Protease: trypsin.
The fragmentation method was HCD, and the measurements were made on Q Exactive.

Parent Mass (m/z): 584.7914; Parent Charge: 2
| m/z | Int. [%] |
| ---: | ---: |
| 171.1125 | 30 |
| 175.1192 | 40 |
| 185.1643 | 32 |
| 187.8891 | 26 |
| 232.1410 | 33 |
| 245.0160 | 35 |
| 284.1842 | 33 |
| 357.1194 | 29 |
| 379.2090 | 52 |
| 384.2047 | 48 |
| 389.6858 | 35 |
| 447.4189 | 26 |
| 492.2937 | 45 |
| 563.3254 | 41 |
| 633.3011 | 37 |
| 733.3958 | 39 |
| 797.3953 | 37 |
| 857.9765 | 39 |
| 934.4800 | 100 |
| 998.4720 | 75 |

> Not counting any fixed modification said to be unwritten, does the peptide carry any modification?
Yes (oxidation on M7).

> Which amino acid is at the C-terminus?
Arginine [R].

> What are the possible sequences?
#1 GLGGSSM(ox)ALFGR, 99%

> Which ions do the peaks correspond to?
- b2, 171.1125
- y1, 175.1192
- y2, 232.1410
- y3, 379.2090
- y4, 492.2937
- y5, 563.3254
- y7-64, 733.3958
- y7, 797.3953
- y10-64, 934.4800
- y10, 998.4720